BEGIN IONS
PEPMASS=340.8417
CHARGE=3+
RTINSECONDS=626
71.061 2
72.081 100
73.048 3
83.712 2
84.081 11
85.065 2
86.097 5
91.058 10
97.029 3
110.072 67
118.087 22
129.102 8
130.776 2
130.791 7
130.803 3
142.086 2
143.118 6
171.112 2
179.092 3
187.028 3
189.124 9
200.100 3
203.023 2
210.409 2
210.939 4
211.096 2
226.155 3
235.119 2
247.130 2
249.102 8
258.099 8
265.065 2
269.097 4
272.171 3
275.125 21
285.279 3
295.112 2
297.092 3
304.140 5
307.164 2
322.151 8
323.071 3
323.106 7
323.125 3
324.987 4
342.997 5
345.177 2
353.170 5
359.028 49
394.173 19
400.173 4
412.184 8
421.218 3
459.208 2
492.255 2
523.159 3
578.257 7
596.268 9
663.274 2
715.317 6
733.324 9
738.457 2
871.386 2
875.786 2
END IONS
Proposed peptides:
* HHHPSHVAV 0.99
PTMs: none | Chemical formula: C45H65N17O11 | Error: -1.6 ppm | Explained intensity: 58% | Bonds covered: 6 of 8 | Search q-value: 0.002 | Species: Homo sapiens | Stretches of unproven order: P4-S5
Assignments: V immonium (72.08); H immonium (110.07); y1 (118.09); y2-H2O (171.11); y2 (189.12); internal HP (235.12); a2 (247.13); b2 (275.13); internal HPS-H2O (304.14); internal HPS (322.15); b3-H2O (394.17); b3 (412.18); internal PSHV (421.22); internal HHPS (459.21); internal PSHVA (492.26); b5-H2O (578.26); b5 (596.27); b6-H2O (715.32); b6 (733.32)

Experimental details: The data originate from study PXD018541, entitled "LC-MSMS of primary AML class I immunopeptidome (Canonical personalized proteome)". In terms of species, the sample is from Homo sapiens. The sample: material: leukemic blasts; clinical group: acute myeloid leukemia; extract: MHC class I peptides. Digestion: none; peptides measured without protease treatment. The mass spectrometer used for acquisition was Q Exactive HF.